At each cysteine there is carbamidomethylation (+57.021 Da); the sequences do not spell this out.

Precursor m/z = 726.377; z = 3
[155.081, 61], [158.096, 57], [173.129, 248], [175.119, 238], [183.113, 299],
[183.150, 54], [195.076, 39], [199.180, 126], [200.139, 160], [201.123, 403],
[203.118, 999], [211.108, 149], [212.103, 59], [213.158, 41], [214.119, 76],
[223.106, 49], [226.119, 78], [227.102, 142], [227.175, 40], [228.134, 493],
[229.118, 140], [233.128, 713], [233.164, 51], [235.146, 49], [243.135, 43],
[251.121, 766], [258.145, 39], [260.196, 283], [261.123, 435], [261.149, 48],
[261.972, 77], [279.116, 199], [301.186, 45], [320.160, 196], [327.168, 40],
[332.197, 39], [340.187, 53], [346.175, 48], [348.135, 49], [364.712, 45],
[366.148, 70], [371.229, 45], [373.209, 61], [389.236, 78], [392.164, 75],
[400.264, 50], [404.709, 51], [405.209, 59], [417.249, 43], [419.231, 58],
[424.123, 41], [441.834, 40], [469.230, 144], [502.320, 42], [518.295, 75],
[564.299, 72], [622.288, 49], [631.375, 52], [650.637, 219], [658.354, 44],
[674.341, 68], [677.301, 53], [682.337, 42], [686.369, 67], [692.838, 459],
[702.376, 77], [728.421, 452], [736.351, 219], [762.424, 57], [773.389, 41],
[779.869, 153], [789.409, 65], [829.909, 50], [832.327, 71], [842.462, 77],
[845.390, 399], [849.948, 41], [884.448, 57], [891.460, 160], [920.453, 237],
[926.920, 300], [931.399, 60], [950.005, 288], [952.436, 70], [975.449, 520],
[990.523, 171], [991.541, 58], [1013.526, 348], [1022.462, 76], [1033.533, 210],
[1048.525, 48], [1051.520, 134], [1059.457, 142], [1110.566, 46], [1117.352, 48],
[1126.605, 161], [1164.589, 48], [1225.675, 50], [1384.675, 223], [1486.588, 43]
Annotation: 260.196 -> y2 | 389.236 -> y3 | 502.320 -> y4 | 631.375 -> y5 | 728.421 -> y6 | 364.712 -> y6 2+ | 842.462 -> y7 | 1013.526 -> y9 | 1126.605 -> y10 | 1225.675 -> y11 | 849.948 -> y15 2+ | 950.005 -> y17 2+ | 279.116 -> b2 | 366.148 -> b3 | 952.436 -> b8 | 1051.520 -> b9 | 1164.589 -> b10 | 371.229 -> y3-H2O | 348.135 -> b3-H2O | 677.301 -> b6-H2O | 251.121 -> a2 | 340.187 -> PEL internal | 469.230 -> PELE internal
Candidate: FMSLTDKEVLGNNPELEIK
ID confidence: high
Modifications: none; Intensity explained: 25%; Bond coverage: 12 of 18; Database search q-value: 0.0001; Protein: Histidine kinase/HSP90-like ATPase domain-containing protein (TRIADDRAFT_64388, B3SC78)
Probable co-eluting peptide: INPYMSSPCHVEMILTER, 3+, precursor 726.35. Ions: 175.119 -> y1 | 228.134 -> b2 | 405.209 -> y3 | 518.295 -> y4 | 891.460 -> y7 | 990.523 -> y8 | 1384.675 -> y11

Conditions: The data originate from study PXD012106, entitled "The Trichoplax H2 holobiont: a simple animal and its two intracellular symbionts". Sample organism: Trichoplax sp. H2. Recorded for this sample: material: whole animals. Proteolysis was carried out with trypsin. Which instrument and fragmentation? Q Exactive and HCD.